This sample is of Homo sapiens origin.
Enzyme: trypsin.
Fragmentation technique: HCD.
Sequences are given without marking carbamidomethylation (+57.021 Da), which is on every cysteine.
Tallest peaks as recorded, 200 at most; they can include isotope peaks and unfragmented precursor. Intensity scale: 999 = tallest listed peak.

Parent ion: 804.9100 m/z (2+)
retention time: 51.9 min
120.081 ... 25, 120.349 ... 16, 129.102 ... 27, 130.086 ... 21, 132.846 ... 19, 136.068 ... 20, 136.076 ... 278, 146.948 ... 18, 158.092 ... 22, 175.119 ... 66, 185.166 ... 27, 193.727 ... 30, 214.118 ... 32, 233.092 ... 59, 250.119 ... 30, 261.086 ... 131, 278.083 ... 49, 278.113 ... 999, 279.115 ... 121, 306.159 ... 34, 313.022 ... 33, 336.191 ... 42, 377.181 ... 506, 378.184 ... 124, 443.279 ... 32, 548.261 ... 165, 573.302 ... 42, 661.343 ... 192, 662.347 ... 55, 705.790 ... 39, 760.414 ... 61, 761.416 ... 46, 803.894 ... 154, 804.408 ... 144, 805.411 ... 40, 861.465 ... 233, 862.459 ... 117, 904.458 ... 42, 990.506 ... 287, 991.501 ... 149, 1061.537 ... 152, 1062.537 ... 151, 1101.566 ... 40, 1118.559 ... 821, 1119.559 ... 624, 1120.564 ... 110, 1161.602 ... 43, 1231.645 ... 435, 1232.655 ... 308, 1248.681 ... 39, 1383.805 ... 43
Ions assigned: 175.12 y(1), 306.16 y(2), 548.26 y(4), 661.34 y(5), 760.41 y(6), 861.47 y(7), 990.51 y(8), 1061.54 y(9), 1118.56 y(10), 1231.65 y(11), 278.11 b(2), 377.18 b(3), 158.09 y(1)-NH3, 261.09 b(2)-NH3, 250.12 a(2), 804.41 parent^2, 214.12 internal NV, 136.08 immonium Y, 279.12 b(2) 13C, 378.18 b(3) 13C, 662.35 y(5) 13C, 761.42 y(6) 13C, 991.50 y(8) 13C, 1062.54 y(9) 13C, 1119.56 y(10) 13C, 1120.56 y(10) 13C2, 1232.66 y(11) 13C
Interpretation: YNVLGAETVLNQMR with an M+1 precursor
Est. probability: 90%
Theoretical neutral mass: 1606.8137 Da
Bond coverage: 11 of 13
Precursor neutral mass: 1607.805 Da (M+1 peak)
Residues whose order the peaks leave open: Y1-N2, N11-Q12